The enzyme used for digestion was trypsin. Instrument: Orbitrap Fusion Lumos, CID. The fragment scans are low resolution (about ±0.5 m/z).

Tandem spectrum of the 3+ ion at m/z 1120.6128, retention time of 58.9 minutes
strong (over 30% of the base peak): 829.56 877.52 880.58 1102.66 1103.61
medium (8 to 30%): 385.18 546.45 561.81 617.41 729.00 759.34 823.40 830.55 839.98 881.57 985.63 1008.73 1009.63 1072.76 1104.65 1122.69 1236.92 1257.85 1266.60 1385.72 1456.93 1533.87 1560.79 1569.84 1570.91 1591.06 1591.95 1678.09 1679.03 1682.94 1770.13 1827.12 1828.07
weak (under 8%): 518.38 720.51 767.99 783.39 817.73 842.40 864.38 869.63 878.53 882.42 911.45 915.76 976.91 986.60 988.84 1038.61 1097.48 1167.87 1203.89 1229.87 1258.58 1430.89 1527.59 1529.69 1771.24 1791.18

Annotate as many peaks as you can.
385.18 (y3 +PLR) | 783.39 (y7) | 880.58 (y8 +P) | 1008.73 (y9 +K) | 1236.92 (y11 +DI) | 1533.87 (y14 +PEA) | 1591.06 (y15 +G) | 1678.09 (y16 +S) | 1791.18 (y17 +L) | 1266.60 (y25++) | 976.91 (y29+++) | 546.45 (b4) | 617.41 (b5 +A) | 829.56 (b7 +PD) | 985.63 (b9 +GV) | 1072.76 (b10 +S) | 1385.72 (b13 +QGQ) | 1456.93 (b14 +A) | 729.00 (b14++) | 1569.84 (b15 +I) | 1682.94 (b16 +L) | 842.40 (b16++) | 1770.13 (b17 +S) | 1827.12 (b18 +G) | 1103.61 (y10-H2O) | 869.63 (b8-NH3) | 1167.87 (b23-H2O++) | 518.38 (a4) | 830.55 (b7 isotope) | 881.57 (y8 isotope) | 986.60 (b9 isotope) | 1009.63 (y9 isotope) | 1104.65 (y10-H2O isotope) | 1570.91 (b15 isotope) | 1591.95 (y15 isotope) | 1679.03 (y16 isotope) | 1771.24 (b17 isotope) | 1828.07 (b18 isotope)

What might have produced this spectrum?
RYIIAPDGVSQGQAILSGPEADIKPGNNLPLR
Probability correct: 99%
Alternatives: none

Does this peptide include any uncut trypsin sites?
The count is 1, after R1.

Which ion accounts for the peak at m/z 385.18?
The peak at m/z 385.18 belongs to y3, i.e. the last 3 residues (PLR), charge 1+.

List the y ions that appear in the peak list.
y3, y7, y8, y9, y11, y14, y15, y16, y17, y25 and y29.

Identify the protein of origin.
Large ribosomal subunit protein uL2 (rplB, U1F6P6), residues 103 to 134; it is shared, with other genes numbering 1.